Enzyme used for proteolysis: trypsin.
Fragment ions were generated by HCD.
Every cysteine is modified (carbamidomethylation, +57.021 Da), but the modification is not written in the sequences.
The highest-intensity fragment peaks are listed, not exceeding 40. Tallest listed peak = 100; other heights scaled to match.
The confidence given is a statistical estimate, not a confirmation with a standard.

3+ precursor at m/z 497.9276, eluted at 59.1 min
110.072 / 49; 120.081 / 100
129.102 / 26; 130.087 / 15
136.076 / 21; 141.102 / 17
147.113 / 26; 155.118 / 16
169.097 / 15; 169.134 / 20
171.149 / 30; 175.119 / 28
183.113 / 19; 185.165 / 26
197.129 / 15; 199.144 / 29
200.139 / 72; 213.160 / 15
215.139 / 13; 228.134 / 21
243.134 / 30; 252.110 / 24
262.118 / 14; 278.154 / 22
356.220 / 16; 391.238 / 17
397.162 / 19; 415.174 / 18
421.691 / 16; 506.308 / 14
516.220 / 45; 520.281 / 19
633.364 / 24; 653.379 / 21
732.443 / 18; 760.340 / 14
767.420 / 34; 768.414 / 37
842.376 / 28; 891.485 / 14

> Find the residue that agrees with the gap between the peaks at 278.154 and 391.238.
For a gap of 113.084, the match is leucine or isoleucine (L/I), with residue mass 113.084.

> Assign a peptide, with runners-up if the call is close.
HNYTPFVIELMK [almost certain]

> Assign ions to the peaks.
110.072 is imm(H) | 120.081 is imm(F) | 129.102 is y1-H2O | 130.087 is y1-NH3 | 136.076 is imm(Y) | 147.113 is y1 | 185.165 is int VI-CO | 213.160 is int VI | 215.139 is int IE-CO | 243.134 is int IE | 252.110 is b2 | 278.154 is y2 | 356.220 is int IEL | 391.238 is y3 | 397.162 is b3-H2O | 415.174 is b3 | 421.691 is b7-NH3^2+ | 516.220 is b4 | 520.281 is y4 | 633.364 is y5 | 760.340 is b6